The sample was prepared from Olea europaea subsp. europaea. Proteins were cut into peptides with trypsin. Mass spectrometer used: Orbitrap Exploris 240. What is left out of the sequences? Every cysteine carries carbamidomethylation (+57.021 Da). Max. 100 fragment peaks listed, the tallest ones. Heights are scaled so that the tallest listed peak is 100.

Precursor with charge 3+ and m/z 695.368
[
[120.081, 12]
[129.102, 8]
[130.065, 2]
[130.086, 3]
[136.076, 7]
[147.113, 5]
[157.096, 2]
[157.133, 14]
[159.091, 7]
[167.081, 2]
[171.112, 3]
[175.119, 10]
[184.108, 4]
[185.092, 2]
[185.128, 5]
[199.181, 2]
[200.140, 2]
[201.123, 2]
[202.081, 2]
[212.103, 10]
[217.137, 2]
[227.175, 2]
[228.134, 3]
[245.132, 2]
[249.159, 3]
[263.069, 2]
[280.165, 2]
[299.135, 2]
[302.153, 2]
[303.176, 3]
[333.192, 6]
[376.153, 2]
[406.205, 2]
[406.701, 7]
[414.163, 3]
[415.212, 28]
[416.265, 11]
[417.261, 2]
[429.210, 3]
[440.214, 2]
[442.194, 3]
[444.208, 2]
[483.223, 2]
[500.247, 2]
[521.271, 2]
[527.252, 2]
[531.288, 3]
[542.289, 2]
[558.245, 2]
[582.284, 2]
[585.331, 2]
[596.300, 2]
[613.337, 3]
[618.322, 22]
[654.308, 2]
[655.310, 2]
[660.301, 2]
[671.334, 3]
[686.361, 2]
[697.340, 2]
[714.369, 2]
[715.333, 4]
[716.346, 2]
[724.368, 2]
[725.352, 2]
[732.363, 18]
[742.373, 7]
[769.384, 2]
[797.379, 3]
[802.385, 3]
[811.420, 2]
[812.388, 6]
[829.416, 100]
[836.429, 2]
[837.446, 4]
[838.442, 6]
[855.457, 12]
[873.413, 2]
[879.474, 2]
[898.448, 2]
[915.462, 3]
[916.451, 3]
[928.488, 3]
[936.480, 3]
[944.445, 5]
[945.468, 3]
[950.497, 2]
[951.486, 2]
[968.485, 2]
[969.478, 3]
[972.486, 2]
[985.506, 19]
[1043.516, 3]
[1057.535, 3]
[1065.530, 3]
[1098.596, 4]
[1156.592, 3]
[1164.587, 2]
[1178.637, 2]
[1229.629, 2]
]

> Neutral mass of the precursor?
(m/z − 1.00728) × 3 = 2083.082 Da.

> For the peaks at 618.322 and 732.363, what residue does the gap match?
The match is asparagine (N): gap 114.041, residue mass 114.043.

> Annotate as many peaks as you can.
175.119: y1 +R | 303.176: y2 +Q | 416.265: y3 +L | 531.288: y4 +D | 618.322: y5 +S | 732.363: y6 +N | 829.416: y7 +P | 415.212: y7++ | 928.488: y8 +V | 985.506: y9 +G | 1098.596: y10 +L | 1229.629: y11 +M | 185.128: b2 +AL | 500.247: b6 | 742.373: b8 +IE | 855.457: b9 +L | 1156.592: b12 +MLG | 715.333: y6-NH3 | 812.388: y7-NH3 | 406.205: y7-H2O++ | 406.701: y7-NH3++ | 483.223: b6-NH3 | 596.300: b7-NH3 | 724.368: b8-H2O | 725.352: b8-NH3 | 837.446: b9-H2O | 968.485: b10-H2O | 969.478: b10-NH3 | 157.133: a2 | 129.102: int. GV-CO | 157.096: int. GV | 171.112: int. LG | 184.108: int. PN-CO | 200.140: int. NI-CO | 202.081: int. SN | 212.103: int. PN | 217.137: int. LM-CO | 228.134: int. NI | 245.132: int. LM | 299.135: int. PNS | 302.153: int. MLG | 414.163: int. PNSD | 444.208: int. SNIE

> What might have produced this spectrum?
ALGGSNIELMLGVPNSDLQR
Probability: 99%

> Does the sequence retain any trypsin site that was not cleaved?
None were missed.

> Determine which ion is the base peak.
m/z 829.416 is identified as y7, representing the last 7 residues (PNSDLQR), charge 1+.